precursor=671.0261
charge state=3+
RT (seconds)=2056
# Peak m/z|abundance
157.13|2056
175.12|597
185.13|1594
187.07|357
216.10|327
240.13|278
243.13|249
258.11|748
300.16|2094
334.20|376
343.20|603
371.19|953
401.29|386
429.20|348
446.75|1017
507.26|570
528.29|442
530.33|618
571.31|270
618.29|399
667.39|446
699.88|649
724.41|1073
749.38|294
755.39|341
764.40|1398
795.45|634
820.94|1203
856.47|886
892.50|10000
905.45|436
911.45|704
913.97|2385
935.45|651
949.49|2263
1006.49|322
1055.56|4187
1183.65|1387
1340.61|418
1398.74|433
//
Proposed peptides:
- IADALESQKYPAGHEIIR | secure
Mods: none; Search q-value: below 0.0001; Protein's organism: Sordaria macrospora
Explained peaks:
175.12 y1
185.13 b2
187.07 int(AD)
216.10 int(SQ)
243.13 int(LE)
258.11 int(ADA)
300.16 b3
334.20 y5²⁺
343.20 a4
371.19 b4
401.29 y3
429.20 int(DALE)
446.75 y8²⁺
507.26 int(SQKY)
528.29 y9²⁺
530.33 y4
571.31 y15³⁺
667.39 y5
699.88 y12²⁺
724.41 y6
755.39 y13-H2O²⁺
764.40 y13²⁺
795.45 y7
820.94 y14²⁺
856.47 y15²⁺
892.50 y8
905.45 y16-NH3²⁺
913.97 y16²⁺
949.49 y17²⁺
1055.56 y9
1183.65 y10
1398.74 y12

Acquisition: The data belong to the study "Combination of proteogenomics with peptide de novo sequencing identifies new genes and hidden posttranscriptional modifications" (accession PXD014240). The sample under study is from Sordaria macrospora. Sample details: strain: R19027 (wild type); genotype: wild type; genome: PRJNA391581; material: mycelium; time: 7 days; medium: BMM liquid medium; method: trypsin digestion, pH 8. Protease used: trypsin.